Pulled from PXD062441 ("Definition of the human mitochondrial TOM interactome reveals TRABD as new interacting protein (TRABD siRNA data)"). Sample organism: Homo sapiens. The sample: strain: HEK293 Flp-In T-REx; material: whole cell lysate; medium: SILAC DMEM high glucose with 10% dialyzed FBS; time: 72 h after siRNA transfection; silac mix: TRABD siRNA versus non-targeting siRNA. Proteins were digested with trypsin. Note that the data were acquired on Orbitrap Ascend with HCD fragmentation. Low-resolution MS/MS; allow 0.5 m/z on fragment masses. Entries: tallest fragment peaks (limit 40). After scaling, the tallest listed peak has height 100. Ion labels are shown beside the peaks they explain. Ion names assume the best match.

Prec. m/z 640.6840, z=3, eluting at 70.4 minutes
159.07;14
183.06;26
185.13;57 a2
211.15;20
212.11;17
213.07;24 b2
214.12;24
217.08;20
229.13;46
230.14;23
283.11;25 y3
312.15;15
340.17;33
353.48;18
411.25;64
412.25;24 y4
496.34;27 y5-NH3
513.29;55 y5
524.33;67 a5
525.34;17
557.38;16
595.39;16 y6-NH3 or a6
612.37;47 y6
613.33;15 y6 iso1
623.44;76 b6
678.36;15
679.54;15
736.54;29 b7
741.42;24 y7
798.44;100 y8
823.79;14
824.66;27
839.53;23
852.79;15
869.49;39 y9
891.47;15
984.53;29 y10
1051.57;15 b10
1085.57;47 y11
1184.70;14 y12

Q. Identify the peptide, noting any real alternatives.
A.
1. VLPLEALVTDAGEVTEAGK(+8), probability 99%

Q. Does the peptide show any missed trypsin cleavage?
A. None present.

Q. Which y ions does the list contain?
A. y3, y4, y5, y6, y7, y8, y9, y10, y11 and y12.

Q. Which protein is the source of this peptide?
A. Stalled ribosome sensor GCN1 (GCN1, Q92616), residues 617 to 635.

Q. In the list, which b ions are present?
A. b2, b6, b7 and b10.